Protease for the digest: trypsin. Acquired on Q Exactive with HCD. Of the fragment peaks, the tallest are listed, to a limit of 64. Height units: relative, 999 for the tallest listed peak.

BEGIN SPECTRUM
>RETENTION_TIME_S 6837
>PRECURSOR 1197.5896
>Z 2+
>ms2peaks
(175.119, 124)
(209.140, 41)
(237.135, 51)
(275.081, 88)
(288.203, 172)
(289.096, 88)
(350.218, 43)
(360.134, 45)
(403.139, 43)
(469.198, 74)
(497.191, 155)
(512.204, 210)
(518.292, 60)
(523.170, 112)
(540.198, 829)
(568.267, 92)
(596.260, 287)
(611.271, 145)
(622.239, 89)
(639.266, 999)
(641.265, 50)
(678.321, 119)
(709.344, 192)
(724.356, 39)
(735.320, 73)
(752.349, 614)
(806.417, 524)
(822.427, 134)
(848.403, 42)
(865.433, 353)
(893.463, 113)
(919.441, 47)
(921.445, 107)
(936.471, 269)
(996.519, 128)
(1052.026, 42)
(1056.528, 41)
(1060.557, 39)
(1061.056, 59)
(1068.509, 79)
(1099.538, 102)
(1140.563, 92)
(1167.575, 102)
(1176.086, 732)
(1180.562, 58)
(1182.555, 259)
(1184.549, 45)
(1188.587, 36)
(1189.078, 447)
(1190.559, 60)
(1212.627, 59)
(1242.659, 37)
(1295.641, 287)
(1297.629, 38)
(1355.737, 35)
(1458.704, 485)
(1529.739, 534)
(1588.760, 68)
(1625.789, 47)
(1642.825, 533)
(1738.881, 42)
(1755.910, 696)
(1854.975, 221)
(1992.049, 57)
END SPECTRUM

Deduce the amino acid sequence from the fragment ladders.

Given a precursor m/z of 1197.5896 and a charge of 2+, the neutral mass equals 2393.165 Da.

From the C-terminus, the y series, with water plus one proton (19.018) as its origin:
y1 175.119: +156.101 = R
y2 288.203: +113.084 = L/I
y4 518.292: +230.089 = possibly E + T, or M + V (order not shown)
y5 678.321: +160.029 = C(+57.02)
y6 806.417: +128.096 = K
y7 921.445: +115.028 = D
y8 1068.509: +147.064 = F
y9 1182.555: +114.046 = N
y10 1295.641: +113.086 = L/I
y11 1458.704: +163.063 = Y
y12 1529.739: +71.035 = A
y13 1642.825: +113.086 = L/I
y14 1755.910: +113.085 = L/I
y15 1854.975: +99.065 = V
y16 1992.049: +137.074 = H
Going from the last y ion to the whole peptide (MH+): 402.12 = a gap of unknown composition

The b series is read from the N-terminus and starts from a proton (1.007):
b2 275.081: +274.074 = possibly C(+57.02) + N (order not shown)
b3 403.139: +128.058 = Q
b4 540.198: +137.059 = H
b5 639.266: +99.068 = V
b6 752.349: +113.083 = L/I
b7 865.433: +113.084 = L/I
b8 936.471: +71.038 = A
b9 1099.538: +163.067 = Y
b10 1212.627: +113.089 = L/I
b? 1588.760: +376.133 = a gap of unknown composition

What the steps support is [gap 274.074]QHVLLAYLNFDKC[+57.0215][gap 230.089]LR; they leave the rest open. Read L as L or I.

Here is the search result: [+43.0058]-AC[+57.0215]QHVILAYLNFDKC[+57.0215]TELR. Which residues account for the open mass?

The gap of 274.074 is [+43.0058]-AC[+57.0215], calculated 274.074.
The gap of 230.089 is TE, calculated 230.090.
Peptide mass: 2393.162 Da (calculated).

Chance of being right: 0.90
Annotated peaks:
  175.119 y1
  209.140 internal-HV-CO
  237.135 internal-HV
  275.081 b2
  288.203 y2
  289.096 internal-C[+57.0215]Q
  350.218 internal-HVI
  403.139 b3
  512.204 a4
  518.292 y4
  523.170 b4-NH3
  540.198 b4
  611.271 a5
  622.239 b5-NH3
  639.266 b5
  678.321 y5
  724.356 a6
  735.320 b6-NH3
  752.349 b6
  806.417 y6
  848.403 b7-NH3
  865.433 b7
  919.441 b8-NH3
  921.445 y7
  936.471 b8
  996.519 y16(2+)
  1060.557 y17(2+)
  1061.056 y17(2+) 13C
  1068.509 y8
  1099.538 b9
  1140.563 y18(2+)
  1182.555 y9
  1188.587 parent-H2O(2+)
  1189.078 parent-NH3(2+)
  1212.627 b10
  1295.641 y10
  1458.704 y11
  1529.739 y12
  1588.760 b13
  1625.789 y13-NH3
  1642.825 y13
  1738.881 y14-NH3
  1755.910 y14
  1854.975 y15
  1992.049 y16